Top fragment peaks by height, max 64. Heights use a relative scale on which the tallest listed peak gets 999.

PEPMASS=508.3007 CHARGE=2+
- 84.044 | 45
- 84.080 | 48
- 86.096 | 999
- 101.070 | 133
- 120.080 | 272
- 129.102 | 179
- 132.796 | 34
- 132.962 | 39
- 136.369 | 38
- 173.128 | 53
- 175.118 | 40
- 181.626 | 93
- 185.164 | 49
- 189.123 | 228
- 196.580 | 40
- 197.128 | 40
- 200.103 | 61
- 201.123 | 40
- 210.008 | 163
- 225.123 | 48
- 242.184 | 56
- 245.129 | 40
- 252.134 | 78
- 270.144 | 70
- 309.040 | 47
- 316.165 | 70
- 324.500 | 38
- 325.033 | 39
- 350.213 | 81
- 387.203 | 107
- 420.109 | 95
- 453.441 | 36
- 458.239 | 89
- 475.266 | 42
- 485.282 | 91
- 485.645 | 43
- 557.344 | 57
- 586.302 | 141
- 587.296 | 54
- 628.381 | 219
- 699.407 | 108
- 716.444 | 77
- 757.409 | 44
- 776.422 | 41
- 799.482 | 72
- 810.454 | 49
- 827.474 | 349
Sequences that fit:
- KLPFAAAQIG (confidence 98%)
PTMs: none
Calculated mass: 1014.5862 Da
Precursor mass error: +0.6 ppm
Explained intensity: 63%
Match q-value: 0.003
Termini: one end was not made by the enzyme
Residues the ladder does not order: K1-L2, P3-A5, I9-G10
Assigned peaks: 84.044 = immonium Q-NH3; 84.080 = immonium K-NH3; 86.096 = immonium L/I; 101.070 = immonium Q; 120.080 = immonium F; 189.123 = y2+; 200.103 = AQ internal; 242.184 = b2+; 245.129 = PF internal; 316.165 = PFA internal; 350.213 = b7++; 387.203 = PFAA internal; 458.239 = PFAAA internal; 557.344 = b5+; 628.381 = b6+; 699.407 = b7+; 799.482 = a8+; 810.454 = b8-NH3+; 827.474 = b8+

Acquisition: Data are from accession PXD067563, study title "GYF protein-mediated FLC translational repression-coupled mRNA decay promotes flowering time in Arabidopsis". The sample was prepared from Arabidopsis thaliana. Conditions of this sample: material: seedlings; time: 1 week old; genotype: gyf-1 complemented with pGYF1-GYF1-GFP; treatment: GFP-Trap pull-down; extract: GFP-Trap immunoprecipitate, on-bead digest. Protease used: trypsin. Acquired on Orbitrap Eclipse with HCD.